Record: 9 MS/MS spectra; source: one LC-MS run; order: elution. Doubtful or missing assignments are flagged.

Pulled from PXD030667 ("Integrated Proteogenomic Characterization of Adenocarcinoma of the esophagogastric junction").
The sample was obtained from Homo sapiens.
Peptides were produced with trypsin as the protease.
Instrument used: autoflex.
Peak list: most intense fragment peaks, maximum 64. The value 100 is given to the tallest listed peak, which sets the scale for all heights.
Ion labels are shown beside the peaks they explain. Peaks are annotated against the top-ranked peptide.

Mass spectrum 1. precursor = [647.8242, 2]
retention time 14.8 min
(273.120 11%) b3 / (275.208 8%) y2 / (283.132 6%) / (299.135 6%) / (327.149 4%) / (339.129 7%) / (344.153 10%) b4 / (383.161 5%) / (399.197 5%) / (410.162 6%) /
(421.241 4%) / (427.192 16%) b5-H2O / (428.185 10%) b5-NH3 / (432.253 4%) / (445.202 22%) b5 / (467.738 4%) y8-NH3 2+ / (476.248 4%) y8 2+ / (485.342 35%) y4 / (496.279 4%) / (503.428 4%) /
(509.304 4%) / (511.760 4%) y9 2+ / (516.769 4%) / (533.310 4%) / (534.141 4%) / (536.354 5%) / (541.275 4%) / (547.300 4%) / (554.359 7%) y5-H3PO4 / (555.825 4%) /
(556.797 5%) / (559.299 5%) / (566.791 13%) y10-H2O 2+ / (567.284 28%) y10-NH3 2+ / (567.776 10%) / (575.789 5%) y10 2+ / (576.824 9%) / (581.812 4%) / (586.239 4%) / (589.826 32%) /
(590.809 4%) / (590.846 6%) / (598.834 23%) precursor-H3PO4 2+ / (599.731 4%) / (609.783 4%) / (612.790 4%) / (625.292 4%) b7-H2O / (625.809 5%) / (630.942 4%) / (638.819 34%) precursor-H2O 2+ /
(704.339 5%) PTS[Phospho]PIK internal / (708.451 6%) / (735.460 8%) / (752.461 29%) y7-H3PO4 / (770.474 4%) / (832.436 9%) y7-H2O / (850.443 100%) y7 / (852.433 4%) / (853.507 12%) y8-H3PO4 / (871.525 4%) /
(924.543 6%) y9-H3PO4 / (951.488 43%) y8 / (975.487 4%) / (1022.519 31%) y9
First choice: SGQATPTS[Phospho]PIKK
Est. probability: 0.98
Protein match: Protein phosphatase 1 regulatory subunit 12A (PPP1R12A, O14974)

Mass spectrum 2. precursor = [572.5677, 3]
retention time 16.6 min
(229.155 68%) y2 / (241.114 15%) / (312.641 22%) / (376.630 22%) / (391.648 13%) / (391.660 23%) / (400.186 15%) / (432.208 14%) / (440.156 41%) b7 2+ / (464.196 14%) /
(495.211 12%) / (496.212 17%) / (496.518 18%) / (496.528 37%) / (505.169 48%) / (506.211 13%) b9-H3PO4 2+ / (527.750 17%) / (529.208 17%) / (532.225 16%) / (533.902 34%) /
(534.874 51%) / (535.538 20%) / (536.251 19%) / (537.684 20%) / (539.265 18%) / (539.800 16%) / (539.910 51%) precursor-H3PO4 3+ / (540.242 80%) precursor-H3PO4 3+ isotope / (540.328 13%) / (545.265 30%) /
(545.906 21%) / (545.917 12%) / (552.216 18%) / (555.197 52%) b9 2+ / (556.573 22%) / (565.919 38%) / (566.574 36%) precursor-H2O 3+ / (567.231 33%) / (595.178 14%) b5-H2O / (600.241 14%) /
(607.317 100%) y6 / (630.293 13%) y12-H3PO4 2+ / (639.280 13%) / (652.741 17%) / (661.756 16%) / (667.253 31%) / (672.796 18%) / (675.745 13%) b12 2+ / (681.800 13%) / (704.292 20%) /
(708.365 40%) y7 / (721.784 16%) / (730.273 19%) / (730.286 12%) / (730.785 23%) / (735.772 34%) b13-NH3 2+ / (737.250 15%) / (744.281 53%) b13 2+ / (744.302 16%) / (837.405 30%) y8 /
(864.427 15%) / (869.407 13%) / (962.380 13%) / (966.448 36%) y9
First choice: RDSS[Phospho]SHEETPGSHPL
Est. probability: 0.35
Also possible: RDSSS[Phospho]HEETPGSHPL (confidence 0.35); RDS[Phospho]SSHEETPGSHPL (confidence 0.30)
Same sequence; the site is what is uncertain.
Protein match: Forkhead box protein P4 (FOXP4, Q8IVH2)

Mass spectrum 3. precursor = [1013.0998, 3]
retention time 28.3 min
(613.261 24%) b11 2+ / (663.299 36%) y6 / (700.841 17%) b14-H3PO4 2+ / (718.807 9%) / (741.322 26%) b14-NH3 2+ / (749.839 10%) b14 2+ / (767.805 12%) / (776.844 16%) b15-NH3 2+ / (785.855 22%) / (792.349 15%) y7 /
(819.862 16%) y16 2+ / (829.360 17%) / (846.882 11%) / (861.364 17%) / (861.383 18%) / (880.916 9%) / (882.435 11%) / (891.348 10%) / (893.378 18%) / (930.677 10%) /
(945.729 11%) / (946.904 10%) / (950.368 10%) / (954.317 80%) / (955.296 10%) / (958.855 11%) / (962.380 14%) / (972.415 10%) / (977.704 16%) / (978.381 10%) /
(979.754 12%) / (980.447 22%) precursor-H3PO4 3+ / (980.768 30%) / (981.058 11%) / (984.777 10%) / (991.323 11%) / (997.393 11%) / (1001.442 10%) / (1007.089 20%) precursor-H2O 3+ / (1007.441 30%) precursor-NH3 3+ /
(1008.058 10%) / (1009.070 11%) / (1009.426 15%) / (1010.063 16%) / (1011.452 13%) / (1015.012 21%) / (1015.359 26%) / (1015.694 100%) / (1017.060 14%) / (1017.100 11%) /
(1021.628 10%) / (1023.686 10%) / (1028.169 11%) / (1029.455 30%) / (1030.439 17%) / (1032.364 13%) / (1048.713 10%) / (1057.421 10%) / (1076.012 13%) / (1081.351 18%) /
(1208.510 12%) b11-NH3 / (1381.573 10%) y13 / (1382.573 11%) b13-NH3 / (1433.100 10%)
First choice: TTPDHAPLS[Phospho]PQSSVASSGSEQTEEQGSSR
Est. probability: 0.20
Also possible: T[Phospho]TPDHAPLSPQSSVASSGSEQTEEQGSSR (confidence 0.20); TT[Phospho]PDHAPLSPQSSVASSGSEQTEEQGSSR (confidence 0.15)
Same sequence; the site is what is uncertain.

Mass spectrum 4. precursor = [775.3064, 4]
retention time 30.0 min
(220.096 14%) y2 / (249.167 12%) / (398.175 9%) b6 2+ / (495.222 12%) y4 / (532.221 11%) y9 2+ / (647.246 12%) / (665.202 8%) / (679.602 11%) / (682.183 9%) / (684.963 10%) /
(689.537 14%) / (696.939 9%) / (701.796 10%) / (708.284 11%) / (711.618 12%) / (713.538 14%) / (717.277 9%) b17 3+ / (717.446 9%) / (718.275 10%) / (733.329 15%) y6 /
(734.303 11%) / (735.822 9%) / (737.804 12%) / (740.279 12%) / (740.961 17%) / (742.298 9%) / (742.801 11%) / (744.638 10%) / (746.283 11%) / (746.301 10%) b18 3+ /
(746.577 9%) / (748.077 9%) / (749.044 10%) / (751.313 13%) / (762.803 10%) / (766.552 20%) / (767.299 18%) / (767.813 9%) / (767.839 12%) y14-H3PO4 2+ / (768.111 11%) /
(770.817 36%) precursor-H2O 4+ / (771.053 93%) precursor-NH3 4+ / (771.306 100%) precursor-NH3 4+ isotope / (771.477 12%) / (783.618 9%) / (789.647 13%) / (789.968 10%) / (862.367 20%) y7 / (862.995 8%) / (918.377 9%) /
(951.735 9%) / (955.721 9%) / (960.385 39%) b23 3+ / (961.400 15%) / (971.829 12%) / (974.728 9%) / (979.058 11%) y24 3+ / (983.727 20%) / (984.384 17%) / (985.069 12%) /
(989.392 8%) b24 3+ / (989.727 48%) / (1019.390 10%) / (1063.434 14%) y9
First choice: YLDEHHYENQHS[Phospho]PFGTNSETHFQSN
Est. probability: 0.50
Also possible: YLDEHHY[Phospho]ENQHSPFGTNSETHFQSN (confidence 0.10)
Same sequence; the site is what is uncertain.

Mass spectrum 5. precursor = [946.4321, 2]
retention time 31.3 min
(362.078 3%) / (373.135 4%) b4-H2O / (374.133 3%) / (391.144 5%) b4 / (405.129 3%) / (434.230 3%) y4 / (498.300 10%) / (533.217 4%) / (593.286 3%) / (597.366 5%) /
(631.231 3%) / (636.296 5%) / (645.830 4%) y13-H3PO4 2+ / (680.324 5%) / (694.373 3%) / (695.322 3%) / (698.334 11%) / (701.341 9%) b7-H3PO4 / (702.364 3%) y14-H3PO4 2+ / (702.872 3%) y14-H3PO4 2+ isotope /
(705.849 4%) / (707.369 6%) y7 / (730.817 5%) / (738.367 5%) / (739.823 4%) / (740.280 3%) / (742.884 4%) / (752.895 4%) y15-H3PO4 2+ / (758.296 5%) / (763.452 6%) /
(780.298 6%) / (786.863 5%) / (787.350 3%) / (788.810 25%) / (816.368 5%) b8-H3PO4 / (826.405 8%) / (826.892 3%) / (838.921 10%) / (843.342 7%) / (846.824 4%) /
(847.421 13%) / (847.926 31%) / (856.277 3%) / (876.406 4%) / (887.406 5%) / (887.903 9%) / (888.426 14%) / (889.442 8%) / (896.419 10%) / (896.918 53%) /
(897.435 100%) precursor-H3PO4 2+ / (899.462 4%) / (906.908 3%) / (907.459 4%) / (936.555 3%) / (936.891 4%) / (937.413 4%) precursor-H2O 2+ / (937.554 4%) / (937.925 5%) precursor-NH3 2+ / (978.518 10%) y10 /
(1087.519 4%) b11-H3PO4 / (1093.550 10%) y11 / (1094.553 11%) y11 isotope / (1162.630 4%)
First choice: SSDTIS[Phospho]KN[Deamidated]GTLSSVTSAR
Est. probability: 0.70

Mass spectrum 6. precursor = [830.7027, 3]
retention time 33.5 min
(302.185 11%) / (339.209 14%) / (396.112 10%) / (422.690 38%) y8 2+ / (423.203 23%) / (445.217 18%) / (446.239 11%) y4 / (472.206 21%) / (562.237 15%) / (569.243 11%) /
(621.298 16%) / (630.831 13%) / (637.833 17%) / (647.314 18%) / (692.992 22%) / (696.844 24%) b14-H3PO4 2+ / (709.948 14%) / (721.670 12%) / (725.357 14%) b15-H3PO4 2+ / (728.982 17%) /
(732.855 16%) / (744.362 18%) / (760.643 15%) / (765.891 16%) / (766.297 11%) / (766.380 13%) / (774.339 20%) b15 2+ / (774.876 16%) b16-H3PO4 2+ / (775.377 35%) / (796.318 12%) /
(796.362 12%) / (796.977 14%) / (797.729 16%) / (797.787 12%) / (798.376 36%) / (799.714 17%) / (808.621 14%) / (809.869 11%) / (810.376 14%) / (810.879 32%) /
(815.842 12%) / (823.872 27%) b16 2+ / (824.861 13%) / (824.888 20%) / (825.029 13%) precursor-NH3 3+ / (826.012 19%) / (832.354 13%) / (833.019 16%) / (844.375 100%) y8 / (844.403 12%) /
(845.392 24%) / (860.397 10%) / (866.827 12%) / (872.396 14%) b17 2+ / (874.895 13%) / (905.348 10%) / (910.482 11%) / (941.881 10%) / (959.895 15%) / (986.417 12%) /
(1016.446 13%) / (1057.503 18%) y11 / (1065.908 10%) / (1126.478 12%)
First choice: LQHSS[Phospho]ALTASVEEGGVPGEDPSSR
Est. probability: 0.20
Also possible: LQHS[Phospho]SALTASVEEGGVPGEDPSSR (confidence 0.15); LQHSSALTAS[Phospho]VEEGGVPGEDPSSR (confidence 0.15); LQHSSALT[Phospho]ASVEEGGVPGEDPSSR (confidence 0.05)
Same sequence; the site is what is uncertain.

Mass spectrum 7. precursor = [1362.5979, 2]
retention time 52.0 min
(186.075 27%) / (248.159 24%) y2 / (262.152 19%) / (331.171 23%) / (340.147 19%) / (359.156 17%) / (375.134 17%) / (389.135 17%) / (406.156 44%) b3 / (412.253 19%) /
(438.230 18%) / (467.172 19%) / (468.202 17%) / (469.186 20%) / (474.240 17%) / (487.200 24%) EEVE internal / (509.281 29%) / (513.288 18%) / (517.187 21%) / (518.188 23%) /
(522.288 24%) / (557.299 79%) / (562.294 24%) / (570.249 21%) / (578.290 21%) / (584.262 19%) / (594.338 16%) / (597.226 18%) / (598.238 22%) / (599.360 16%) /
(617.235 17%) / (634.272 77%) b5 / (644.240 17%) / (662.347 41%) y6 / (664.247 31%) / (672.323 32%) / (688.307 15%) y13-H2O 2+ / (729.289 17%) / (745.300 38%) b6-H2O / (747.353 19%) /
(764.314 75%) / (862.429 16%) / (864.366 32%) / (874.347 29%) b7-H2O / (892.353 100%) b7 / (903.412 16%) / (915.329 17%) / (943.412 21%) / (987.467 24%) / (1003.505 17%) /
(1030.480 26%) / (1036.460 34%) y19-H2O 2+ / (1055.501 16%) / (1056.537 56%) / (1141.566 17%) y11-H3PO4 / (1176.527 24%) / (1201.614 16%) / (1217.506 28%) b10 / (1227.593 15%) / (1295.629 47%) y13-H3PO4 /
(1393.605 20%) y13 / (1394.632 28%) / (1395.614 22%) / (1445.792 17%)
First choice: FEEVEEEPEVIPGPPSES[Phospho]PGM[Oxidation]LTK isolated at M+1
Est. probability: 0.80
Also possible: FEEVEEEPEVIPGPPS[Phospho]ESPGM[Oxidation]LTK isolated at M+1 (confidence 0.05)
Same sequence; the site is what is uncertain.
Protein match: U4/U6 small nuclear ribonucleoprotein Prp3 (PRPF3, O43395)

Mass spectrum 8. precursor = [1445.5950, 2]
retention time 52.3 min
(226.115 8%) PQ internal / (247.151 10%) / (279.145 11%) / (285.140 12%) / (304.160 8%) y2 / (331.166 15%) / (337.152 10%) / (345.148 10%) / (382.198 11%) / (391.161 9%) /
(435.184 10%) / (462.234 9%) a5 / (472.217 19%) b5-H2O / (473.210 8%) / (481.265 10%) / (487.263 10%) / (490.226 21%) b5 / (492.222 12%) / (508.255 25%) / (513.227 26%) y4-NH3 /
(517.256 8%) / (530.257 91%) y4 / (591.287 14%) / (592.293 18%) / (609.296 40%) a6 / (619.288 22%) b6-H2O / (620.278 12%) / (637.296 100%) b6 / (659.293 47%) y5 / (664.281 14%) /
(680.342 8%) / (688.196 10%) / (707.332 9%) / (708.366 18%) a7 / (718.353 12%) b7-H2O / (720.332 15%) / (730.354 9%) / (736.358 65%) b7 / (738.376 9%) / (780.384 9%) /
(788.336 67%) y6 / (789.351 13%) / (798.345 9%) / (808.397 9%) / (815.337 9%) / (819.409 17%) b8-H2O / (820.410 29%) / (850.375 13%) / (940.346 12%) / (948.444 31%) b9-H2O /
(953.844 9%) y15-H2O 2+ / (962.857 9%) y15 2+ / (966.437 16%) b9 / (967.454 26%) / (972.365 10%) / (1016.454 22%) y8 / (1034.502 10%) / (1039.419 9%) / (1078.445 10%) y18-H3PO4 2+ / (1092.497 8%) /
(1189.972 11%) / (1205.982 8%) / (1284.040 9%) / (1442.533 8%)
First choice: EVFGGFVTEPQEES[Phospho]EEEVEEPEER
Est. probability: 0.90
Protein match: Ras GTPase-activating protein-binding protein 1 (G3BP1, Q13283)

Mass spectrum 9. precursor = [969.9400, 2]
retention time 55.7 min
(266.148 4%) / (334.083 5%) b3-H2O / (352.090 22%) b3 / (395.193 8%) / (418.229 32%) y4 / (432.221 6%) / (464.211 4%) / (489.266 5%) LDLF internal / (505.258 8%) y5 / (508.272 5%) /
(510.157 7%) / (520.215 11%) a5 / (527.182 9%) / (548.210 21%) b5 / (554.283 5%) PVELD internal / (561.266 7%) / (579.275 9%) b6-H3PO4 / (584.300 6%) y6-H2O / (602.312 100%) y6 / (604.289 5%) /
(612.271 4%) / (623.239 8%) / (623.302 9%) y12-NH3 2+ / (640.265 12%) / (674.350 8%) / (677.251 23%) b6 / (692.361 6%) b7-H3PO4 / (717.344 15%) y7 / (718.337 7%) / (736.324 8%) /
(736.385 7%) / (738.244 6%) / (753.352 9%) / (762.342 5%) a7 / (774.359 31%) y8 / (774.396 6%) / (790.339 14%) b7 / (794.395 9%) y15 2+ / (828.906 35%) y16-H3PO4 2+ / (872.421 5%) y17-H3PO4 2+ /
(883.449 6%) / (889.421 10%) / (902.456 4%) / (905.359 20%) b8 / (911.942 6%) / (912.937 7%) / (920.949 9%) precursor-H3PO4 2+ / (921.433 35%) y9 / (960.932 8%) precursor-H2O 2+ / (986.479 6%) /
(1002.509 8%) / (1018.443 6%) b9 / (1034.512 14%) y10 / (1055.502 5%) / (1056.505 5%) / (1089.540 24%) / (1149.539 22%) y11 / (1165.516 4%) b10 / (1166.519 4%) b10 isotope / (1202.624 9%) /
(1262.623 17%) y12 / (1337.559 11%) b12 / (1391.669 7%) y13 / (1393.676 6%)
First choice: PSS[Phospho]PVELDLFGDPSPSSK
Est. probability: 0.95
Protein match: Epsin-3 (EPN3, Q9H201)